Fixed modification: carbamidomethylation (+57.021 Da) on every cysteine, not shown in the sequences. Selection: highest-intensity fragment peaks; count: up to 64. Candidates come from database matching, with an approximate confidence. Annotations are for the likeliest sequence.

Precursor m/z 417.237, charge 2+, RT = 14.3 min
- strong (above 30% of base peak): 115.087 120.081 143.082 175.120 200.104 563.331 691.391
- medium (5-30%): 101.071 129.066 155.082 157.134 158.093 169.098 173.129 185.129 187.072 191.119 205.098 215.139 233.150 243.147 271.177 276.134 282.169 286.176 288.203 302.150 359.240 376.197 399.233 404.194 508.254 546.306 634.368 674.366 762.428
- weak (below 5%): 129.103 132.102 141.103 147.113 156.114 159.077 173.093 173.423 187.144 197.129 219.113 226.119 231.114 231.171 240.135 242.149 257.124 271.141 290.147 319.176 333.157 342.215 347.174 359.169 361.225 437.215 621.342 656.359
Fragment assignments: 175.120 [y1]; 288.203 [y2]; 359.240 [y3]; 563.331 [y5]; 282.169 [y5^2]; 634.368 [y6]; 691.391 [y7]; 762.428 [y8]; 143.082 [b2]; 200.104 [b3]; 271.141 [b4]; 158.093 [y1-17]; 271.177 [y2-17]; 342.215 [y3-17]; 399.233 [y4-17]; 546.306 [y5-17]; 674.366 [y7-17]; 115.087 [a2]; 243.147 [a4]; 101.071 [internal AG-28]; 129.066 [internal AG]; 157.134 [internal AI-28]; 185.129 [internal AI]; 191.119 [internal AF-28]; 205.098 [internal FG]; 219.113 [internal AF]; 242.149 [internal GAI]; 276.134 [internal GAF]; 333.157 [internal GAFG]; 347.174 [internal AGAF]; 120.081 [Imm-F]
Peptide call: AAGAFGAIR
Reliability: almost certain, 99%
PTMs: none | Calculated mass: 832.4555 Da | Intensity explained: 79% | Bond coverage: 7 of 8 | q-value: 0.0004 | Precursor neutral mass: 832.459 Da | Residues the ladder does not order: F5-G6

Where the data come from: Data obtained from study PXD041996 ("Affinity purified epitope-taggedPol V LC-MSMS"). The analysed material came from Arabidopsis thaliana. The proteins were cleaved with trypsin. Spectra were acquired by HCD fragmentation; the instrument was Q Exactive.